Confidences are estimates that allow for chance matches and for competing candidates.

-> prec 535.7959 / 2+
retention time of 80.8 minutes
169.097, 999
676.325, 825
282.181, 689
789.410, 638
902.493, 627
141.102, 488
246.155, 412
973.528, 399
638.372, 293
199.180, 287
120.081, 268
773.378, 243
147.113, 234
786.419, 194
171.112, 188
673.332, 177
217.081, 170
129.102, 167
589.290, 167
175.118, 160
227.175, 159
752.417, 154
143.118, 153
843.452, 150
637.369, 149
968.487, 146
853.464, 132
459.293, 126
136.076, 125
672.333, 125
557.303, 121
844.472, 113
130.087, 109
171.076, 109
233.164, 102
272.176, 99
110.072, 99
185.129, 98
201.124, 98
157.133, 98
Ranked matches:
#1 PALLSLDDAR, 99%
Elemental formula: C46H79N13O16
Monoisotopic mass: 1069.5768 Da
Mass error: +0.4 ppm
Backbone bonds with an ion: 7 of 9
Measured neutral mass: 1069.577 Da
Fragment annotation: 141.102 -> a2; 157.133 -> int AL-CO; 169.097 -> b2; 175.118 -> y1; 185.129 -> int AL; 199.180 -> int LL-CO; 201.124 -> int LS; 227.175 -> int LL; 246.155 -> y2; 282.181 -> b3; 589.290 -> y5; 676.325 -> y6; 789.410 -> y7; 902.493 -> y8; 973.528 -> y9

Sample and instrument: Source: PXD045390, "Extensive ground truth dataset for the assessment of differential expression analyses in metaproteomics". Peptides were produced with trypsin as the protease. MS2 spectra: HCD, acquired on Orbitrap Exploris 480.